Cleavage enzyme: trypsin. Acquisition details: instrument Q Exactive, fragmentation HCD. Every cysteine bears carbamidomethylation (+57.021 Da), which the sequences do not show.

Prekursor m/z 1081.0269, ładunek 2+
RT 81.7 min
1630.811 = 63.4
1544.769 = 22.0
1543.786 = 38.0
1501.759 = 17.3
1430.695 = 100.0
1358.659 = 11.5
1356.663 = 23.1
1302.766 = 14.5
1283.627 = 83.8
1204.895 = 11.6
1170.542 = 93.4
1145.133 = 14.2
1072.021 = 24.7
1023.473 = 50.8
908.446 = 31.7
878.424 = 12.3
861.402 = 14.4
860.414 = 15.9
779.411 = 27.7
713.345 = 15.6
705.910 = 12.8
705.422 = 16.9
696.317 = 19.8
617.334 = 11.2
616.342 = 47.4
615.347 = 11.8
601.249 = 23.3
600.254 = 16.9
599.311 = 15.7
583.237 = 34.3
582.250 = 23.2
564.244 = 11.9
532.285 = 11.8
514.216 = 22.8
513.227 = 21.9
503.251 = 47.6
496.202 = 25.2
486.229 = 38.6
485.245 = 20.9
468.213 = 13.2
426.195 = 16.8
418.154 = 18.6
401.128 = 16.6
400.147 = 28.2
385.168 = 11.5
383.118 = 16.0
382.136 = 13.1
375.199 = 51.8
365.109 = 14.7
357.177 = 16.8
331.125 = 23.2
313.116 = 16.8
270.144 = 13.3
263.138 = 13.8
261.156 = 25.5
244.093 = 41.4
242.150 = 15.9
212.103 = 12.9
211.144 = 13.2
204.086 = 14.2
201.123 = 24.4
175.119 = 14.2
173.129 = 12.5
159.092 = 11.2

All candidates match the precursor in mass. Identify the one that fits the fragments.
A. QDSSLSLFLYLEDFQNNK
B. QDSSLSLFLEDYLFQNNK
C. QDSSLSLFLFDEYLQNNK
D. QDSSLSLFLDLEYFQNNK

C = QDSSLSLFLFDEYLQNNK. Looking at matched b and y ions, we get 12 for A, 12 for B, 15 for C and 12 for D.

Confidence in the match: firm
Peak identities: y2 +NK = 261.156 | y3 +N = 375.199 | y5 +LQ = 616.342 | y6 +Y = 779.411 | y7 +E = 908.446 | y8 +D = 1023.473 | y9 +F = 1170.542 | y10 +L = 1283.627 | y11 +F = 1430.695 | y12 +L = 1543.786 | y13 +S = 1630.811 | b2 +QD = 244.093 | b3 +S = 331.125 | b4 +S = 418.154 | b8 = 878.424 | y4-H2O = 485.245 | y4-NH3 = 486.229 | y5-NH3 = 599.311 | b3-H2O = 313.116 | b4-H2O = 400.147 | b4-NH3 = 401.128 | b5-H2O = 513.227 | b5-NH3 = 514.216 | b6-NH3 = 601.249 | b7-H2O = 713.345 | b8-H2O = 860.414 | b8-NH3 = 861.402 | precursor-H2O 2+ = 1072.021 | internal SL-CO = 173.129 | internal SL = 201.123 | internal LQ = 242.150